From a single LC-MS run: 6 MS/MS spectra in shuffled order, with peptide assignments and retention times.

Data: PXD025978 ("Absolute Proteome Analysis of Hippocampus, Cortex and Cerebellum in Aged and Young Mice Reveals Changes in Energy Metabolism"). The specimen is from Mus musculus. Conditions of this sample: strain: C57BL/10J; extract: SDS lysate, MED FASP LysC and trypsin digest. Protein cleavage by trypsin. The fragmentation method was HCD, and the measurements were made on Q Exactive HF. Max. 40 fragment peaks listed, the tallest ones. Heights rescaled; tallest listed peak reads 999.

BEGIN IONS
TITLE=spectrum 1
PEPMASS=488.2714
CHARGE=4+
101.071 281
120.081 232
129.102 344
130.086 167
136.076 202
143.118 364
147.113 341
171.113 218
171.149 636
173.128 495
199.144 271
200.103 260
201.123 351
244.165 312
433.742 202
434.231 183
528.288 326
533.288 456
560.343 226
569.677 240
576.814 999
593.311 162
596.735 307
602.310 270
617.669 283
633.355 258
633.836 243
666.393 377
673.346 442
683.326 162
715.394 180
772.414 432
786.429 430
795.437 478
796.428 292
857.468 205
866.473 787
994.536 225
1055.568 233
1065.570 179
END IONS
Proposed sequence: VATRGLCAIAQAESLRYK (99%)
Fragment assignments: 101.071 Imm-Q, 129.102 y1-H2O, 130.086 y1-NH3, 136.076 Imm-Y, 143.118 a2, 147.113 y1, 171.113 b2, 173.128 int SL-CO, 200.103 int AQ, 201.123 int SL, 244.165 a3, 433.742 y7++, 533.288 y9++, 617.669 y17+++, 633.836 b13-H2O++, 666.393 y5, 772.414 b8, 795.437 y6, 866.473 y7, 994.536 y8, 1065.570 y9
Eluted at 65.4 min

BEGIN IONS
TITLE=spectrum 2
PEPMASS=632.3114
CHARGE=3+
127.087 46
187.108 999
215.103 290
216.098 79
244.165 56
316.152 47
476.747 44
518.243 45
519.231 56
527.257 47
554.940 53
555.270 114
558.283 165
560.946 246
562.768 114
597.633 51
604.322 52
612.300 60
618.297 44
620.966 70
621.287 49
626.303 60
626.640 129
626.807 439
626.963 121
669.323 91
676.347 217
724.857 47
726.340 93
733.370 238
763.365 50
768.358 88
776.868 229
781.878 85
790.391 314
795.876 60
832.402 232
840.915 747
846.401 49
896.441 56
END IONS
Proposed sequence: DVTNNVHYENYRSRK (99%)
Fragment assignments: 187.108 a2, 215.103 b2, 216.098 int TN, 316.152 b3, 476.747 y7++, 558.283 y8++, 560.946 y13+++, 618.297 y9-NH3++, 626.303 precursor-H2O+++, 626.640 precursor-NH3+++, 626.807 y9++, 676.347 y10++, 724.857 y11-NH3++, 733.370 y11++, 781.878 y12-NH3++, 790.391 y12++, 832.402 y13-NH3++, 840.915 y13++
Eluted at 26.5 min

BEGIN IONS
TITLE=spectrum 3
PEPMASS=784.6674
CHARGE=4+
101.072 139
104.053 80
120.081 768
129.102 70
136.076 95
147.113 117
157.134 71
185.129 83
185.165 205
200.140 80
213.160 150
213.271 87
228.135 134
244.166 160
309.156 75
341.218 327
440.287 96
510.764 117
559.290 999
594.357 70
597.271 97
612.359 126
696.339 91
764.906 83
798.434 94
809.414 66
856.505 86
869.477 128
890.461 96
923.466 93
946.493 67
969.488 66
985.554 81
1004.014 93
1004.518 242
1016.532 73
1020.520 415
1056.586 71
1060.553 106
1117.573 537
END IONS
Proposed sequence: IVQVTAADAFLDLIRNMFPPNLVEACFK (99%)
Fragment assignments: 101.072 Imm-Q, 104.053 Imm-M, 120.081 Imm-F, 129.102 y1-H2O, 147.113 y1, 185.165 a2, 200.140 int VQ-CO, 213.160 b2, 228.135 int VQ, 309.156 int PPN, 341.218 b3, 440.287 b4, 510.764 y9++, 559.290 y10++, 594.357 b6-H2O, 597.271 y5, 696.339 y6, 798.434 b8, 869.477 b9, 923.466 y8, 946.493 y16++, 1004.014 y17++, 1020.520 y9, 1060.553 y18++, 1117.573 y10
Eluted at 106.9 min

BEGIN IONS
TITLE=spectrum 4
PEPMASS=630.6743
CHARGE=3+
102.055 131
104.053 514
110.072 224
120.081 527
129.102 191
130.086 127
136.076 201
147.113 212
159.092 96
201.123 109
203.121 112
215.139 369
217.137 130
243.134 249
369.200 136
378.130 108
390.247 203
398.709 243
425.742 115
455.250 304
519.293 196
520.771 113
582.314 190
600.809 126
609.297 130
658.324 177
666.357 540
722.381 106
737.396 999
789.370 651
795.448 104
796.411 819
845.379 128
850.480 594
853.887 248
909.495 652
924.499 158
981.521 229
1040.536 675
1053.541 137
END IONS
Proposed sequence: RPAAWVDLMIAFESRK (99%)
Fragment assignments: 102.055 Imm-E, 104.053 Imm-M, 120.081 Imm-F, 129.102 y1-H2O, 130.086 y1-NH3, 147.113 y1, 159.092 Imm-W, 369.200 y6++, 390.247 y3, 398.709 b7++, 425.742 y7++, 455.250 b8++, 519.293 y4, 520.771 b9++, 582.314 b5, 666.357 y5, 737.396 y6, 796.411 b7, 850.480 y7, 909.495 b8, 981.521 y8, 1040.536 b9
Eluted at 99.8 min

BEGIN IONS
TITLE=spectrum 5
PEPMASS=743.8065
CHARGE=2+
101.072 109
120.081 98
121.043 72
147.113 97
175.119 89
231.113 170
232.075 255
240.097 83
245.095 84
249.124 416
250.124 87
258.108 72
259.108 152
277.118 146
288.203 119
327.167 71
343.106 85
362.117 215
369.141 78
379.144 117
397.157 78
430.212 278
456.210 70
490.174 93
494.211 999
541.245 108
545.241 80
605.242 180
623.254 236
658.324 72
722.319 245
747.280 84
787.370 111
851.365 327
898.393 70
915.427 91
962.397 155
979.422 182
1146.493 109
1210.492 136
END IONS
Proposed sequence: EFCQQEVEPM(+15.99)CK (99%)
Fragment assignments: 101.072 Imm-Q, 120.081 Imm-F, 147.113 y1, 232.075 int CQ, 240.097 int QE-H2O, 245.095 int PM(+15.99), 249.124 a2, 250.124 y2, 258.108 int QE, 259.108 b2-H2O, 277.118 b2, 362.117 b3-H2O, 379.144 int FCQ, 397.157 y3, 430.212 y4-CH4SO, 490.174 b4-H2O, 494.211 y4, 545.241 y9-H2O++, 605.242 y5-H2O, 623.254 y5, 658.324 y6-CH4SO, 722.319 y6, 747.280 b6-H2O, 787.370 y7-CH4SO, 851.365 y7, 915.427 y8-CH4SO, 962.397 y8-NH3, 979.422 y8, 1146.493 y10-CH4SO, 1210.492 y10
Eluted at 47.9 min

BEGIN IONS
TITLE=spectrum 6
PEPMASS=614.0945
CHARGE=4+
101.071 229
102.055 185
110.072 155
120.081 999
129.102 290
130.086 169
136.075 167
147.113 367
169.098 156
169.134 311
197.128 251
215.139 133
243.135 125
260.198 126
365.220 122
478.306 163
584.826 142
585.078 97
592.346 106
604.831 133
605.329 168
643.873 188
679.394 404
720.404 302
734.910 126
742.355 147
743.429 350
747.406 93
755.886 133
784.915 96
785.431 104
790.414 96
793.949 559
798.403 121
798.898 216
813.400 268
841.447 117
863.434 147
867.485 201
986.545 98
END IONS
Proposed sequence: VPPAINQFTQALDRQTATQLLK (99%)
Fragment assignments: 101.071 Imm-Q, 120.081 Imm-F, 129.102 y1-H2O, 130.086 y1-NH3, 147.113 y1, 169.098 int PA, 169.134 a2, 197.128 b2, 260.198 y2, 365.220 b4, 478.306 b5, 592.346 b6, 643.873 y11++, 679.394 y12++, 720.404 b7, 734.910 y13-NH3++, 743.429 y13++, 785.431 y21+++, 793.949 y14++, 867.485 b8
Eluted at 101.1 min